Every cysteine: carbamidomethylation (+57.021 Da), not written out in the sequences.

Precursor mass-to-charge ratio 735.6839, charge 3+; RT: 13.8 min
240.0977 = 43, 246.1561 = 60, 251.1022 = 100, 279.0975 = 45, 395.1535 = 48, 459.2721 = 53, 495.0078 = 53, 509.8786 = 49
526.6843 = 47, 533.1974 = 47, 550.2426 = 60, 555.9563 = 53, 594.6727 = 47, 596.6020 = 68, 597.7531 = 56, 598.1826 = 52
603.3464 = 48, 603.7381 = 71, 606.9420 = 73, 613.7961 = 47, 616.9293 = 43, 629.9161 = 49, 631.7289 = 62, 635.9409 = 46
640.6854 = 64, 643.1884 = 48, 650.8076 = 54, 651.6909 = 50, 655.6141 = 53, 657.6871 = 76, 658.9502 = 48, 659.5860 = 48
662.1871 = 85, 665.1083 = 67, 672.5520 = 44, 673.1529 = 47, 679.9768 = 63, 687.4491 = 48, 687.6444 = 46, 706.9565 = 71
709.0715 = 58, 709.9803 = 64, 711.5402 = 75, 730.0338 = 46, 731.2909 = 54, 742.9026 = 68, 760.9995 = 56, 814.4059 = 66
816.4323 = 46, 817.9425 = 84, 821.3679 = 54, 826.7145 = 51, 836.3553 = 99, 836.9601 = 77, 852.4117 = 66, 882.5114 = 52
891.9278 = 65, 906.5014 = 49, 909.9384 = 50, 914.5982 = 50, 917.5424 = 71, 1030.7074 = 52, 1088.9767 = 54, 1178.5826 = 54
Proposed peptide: EEQQR(+10.01)QQQQM(+15.99)EQER(+10.01)QR(+10.01) (0.55); alternatively none of these (0.45)
Precursor neutral mass: 2204.030 Da
Peaks accounted for:
240.0977 = 43 [n/a], 246.1561 = 60 [n/a], 251.1022 = 100 [n/a], 279.0975 = 45 [n/a], 395.1535 = 48 [n/a], 459.2721 = 53 [n/a], 495.0078 = 53 [n/a], 509.8786 = 49 [n/a]
526.6843 = 47 [n/a], 533.1974 = 47 [n/a], 550.2426 = 60 [n/a], 555.9563 = 53 [n/a], 594.6727 = 47 [n/a], 596.6020 = 68 [n/a], 597.7531 = 56 [n/a], 598.1826 = 52 [n/a]
603.3464 = 48 [n/a], 603.7381 = 71 [n/a], 606.9420 = 73 [n/a], 613.7961 = 47 [n/a], 616.9293 = 43 [n/a], 629.9161 = 49 [n/a], 631.7289 = 62 [n/a], 635.9409 = 46 [n/a]
640.6854 = 64 [n/a], 643.1884 = 48 [n/a], 650.8076 = 54 [n/a], 651.6909 = 50 [n/a], 655.6141 = 53 [n/a], 657.6871 = 76 [n/a], 658.9502 = 48 [n/a], 659.5860 = 48 [n/a]
662.1871 = 85 [n/a], 665.1083 = 67 [n/a], 672.5520 = 44 [n/a], 673.1529 = 47 [n/a], 679.9768 = 63 [n/a], 687.4491 = 48 [n/a], 687.6444 = 46 [n/a], 706.9565 = 71 [n/a]
709.0715 = 58 [n/a], 709.9803 = 64 [n/a], 711.5402 = 75 [n/a], 730.0338 = 46 [n/a], 731.2909 = 54 [n/a], 742.9026 = 68 [n/a], 760.9995 = 56 [n/a], 814.4059 = 66 [n/a]
816.4323 = 46 [n/a], 817.9425 = 84 [n/a], 821.3679 = 54 [n/a], 826.7145 = 51 [n/a], 836.3553 = 99 [n/a], 836.9601 = 77 [n/a], 852.4117 = 66 [n/a], 882.5114 = 52 [n/a]
891.9278 = 65 [n/a], 906.5014 = 49 [n/a], 909.9384 = 50 [y13^2], 914.5982 = 50 [n/a], 917.5424 = 71 [n/a], 1030.7074 = 52 [n/a], 1088.9767 = 54 [n/a], 1178.5826 = 54 [n/a]

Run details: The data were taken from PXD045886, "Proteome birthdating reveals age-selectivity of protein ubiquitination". Biological source: Homo sapiens. Sample details: treatment: vehicle (DMSO). Proteins were cut into peptides with trypsin. Fragmentation by HCD; spectra measured on Orbitrap Fusion Lumos.